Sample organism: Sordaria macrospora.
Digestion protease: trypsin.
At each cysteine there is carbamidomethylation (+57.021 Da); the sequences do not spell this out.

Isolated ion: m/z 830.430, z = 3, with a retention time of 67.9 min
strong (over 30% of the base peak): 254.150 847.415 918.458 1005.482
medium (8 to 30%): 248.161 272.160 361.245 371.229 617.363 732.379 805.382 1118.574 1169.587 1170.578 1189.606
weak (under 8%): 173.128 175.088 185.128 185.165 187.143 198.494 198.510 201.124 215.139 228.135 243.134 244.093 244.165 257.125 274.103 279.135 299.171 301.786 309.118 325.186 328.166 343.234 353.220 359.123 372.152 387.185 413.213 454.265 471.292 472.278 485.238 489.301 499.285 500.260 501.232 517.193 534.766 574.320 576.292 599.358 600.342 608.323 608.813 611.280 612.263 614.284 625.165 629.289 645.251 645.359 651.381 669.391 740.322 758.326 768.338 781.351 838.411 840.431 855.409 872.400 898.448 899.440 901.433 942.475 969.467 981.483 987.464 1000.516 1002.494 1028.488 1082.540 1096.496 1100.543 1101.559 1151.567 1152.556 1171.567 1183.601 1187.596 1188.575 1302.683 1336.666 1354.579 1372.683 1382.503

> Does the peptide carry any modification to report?
No reportable modification.

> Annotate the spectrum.
173.13	internal-IS-CO
185.13	internal-LA
187.14	internal-TI-CO
201.12	internal-IS
215.14	internal-TI
228.14	internal-VQ
244.09	internal-DQ
244.17	a_3
248.16	y_2
254.15	b_3-H2O
257.13	internal-QQ
272.16	b_3
274.10	internal-SAD
299.17	internal-QGL
343.23	y_3-H2O
353.22	b_4-H2O
361.25	y_3
371.23	b_4
372.15	internal-DQQ
387.19	internal-ISAD
413.21	internal-QGLN
471.29	y_4-H2O
472.28	y_4-NH3
485.24	internal-DQQL
489.30	y_4
499.29	b_5
599.36	y_5-H2O
600.34	y_5-NH3
617.36	y_5
651.38	b_7-H2O
669.39	b_7
732.38	y_6
847.42	y_7
898.45	b_9
901.43	y_8-NH3
918.46	y_8
981.48	b_10-H2O
987.46	y_9-H2O
1005.48	y_9
1100.54	y_10-H2O
1101.56	y_10-NH3
1118.57	y_10
1169.59	b_12-H2O
1170.58	b_12-NH3
1187.60	b_12
1189.61	y_11
1302.68	y_12

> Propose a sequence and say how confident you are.
GTIVQGLNDTSTLAISADDQQLTK - very high

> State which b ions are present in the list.
b3, b4, b5, b7, b9 and b12.

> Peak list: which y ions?
y2, y3, y4, y5, y6, y7, y8, y9, y10, y11 and y12.

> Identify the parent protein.
Sulfite reductase [NADPH] subunit beta (SMACR_07163, A0A8S8ZTY8), residues 981 to 1004.

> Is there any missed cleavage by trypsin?
No site was missed.